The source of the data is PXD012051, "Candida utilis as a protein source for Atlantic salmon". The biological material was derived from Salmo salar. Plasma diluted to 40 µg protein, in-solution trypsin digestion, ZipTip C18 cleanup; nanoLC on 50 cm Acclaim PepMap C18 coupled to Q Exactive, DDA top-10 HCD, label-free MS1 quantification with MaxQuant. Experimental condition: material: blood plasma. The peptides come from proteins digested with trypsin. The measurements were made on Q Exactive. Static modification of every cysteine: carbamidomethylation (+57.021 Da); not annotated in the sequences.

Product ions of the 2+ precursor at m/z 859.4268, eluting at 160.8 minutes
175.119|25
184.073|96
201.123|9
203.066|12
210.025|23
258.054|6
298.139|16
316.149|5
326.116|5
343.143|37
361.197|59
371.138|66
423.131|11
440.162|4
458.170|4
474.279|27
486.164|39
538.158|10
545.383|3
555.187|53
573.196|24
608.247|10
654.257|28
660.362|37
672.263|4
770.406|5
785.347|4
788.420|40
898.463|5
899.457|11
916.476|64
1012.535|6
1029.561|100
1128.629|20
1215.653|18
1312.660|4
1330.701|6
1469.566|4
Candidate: CNLDSVLQQWIWR - 0.99
Elemental formula: C77H116N22O21S
Precursor mass error: -0.9 ppm
Explained intensity: 66%
Residues the ladder does not order: C1-L3
What each peak is:
| m/z | ion |
|---|---|
| 1029.561 | y7 |
| 371.138 | b3-NH3 |
| 916.476 | y6 |
| 361.197 | y2 |
| 788.420 | y5 |
| 486.164 | b4-NH3 |
| 660.362 | y4 |
| 474.279 | y3 |
| 175.119 | y1 |
| 573.196 | b5-NH3 |
| 1128.629 | y8 |
| 1215.653 | y9 |
| 298.139 | internal LDS-H2O |
| 203.066 | internal DS |
| 899.457 | y6-NH3 |
| 1012.535 | y7-NH3 |
| 1330.701 | y10 |
| 258.054 | b2-NH3 |
| 316.149 | internal LDS |
| 770.406 | y12-H2O^2+ |
| 672.263 | b6-NH3 |
| 1312.660 | y10-H2O |
| 785.347 | b7-NH3 |